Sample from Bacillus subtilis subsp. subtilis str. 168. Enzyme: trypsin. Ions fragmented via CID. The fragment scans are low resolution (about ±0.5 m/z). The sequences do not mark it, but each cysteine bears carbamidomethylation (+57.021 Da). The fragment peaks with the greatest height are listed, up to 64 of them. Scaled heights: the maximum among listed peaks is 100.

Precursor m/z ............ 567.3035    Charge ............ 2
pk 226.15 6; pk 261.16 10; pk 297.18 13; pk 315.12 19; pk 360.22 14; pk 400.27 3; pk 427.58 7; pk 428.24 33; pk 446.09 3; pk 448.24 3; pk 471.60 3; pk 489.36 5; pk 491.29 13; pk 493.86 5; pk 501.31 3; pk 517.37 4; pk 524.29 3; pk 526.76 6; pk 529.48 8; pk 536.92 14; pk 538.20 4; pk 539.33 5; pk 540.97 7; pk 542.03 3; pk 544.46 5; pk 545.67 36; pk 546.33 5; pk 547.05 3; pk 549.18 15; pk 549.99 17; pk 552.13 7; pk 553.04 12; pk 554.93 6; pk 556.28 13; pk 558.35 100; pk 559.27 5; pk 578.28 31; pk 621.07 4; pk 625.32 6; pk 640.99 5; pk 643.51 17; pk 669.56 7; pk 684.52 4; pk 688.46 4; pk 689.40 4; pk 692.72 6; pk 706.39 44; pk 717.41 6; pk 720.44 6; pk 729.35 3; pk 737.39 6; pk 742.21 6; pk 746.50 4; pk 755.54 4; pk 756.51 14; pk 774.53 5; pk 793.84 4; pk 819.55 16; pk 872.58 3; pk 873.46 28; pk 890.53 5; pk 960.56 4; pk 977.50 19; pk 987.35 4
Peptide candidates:
1) [+43.0058]-LSAIQSMVNK [0.90]
PTMs: carbamylation on the N-terminus; Chemical formula: C47H84N14O16S; Theoretical neutral mass: 1132.5910 Da; Precursor error: +1.2 ppm; Matched intensity: 58%; From protein: Methyl-accepting chemotaxis protein McpC (mcpC, P54576); Residues: 184-193; Organism: Bacillus subtilis; Observed mass: 1132.592 Da
Peaks accounted for:
226.15	b2-18
261.16	y2
297.18	b3-18
315.12	b3
360.22	y3
400.27	a4
428.24	b4
491.29	y4
539.33	b5-17
556.28	b5
558.35	p-18(2+)
578.28	y5
625.32	b6-18
706.39	y6
756.51	b7-18
774.53	b7
819.55	y7
873.46	b8
890.53	y8
960.56	y9-17
977.50	y9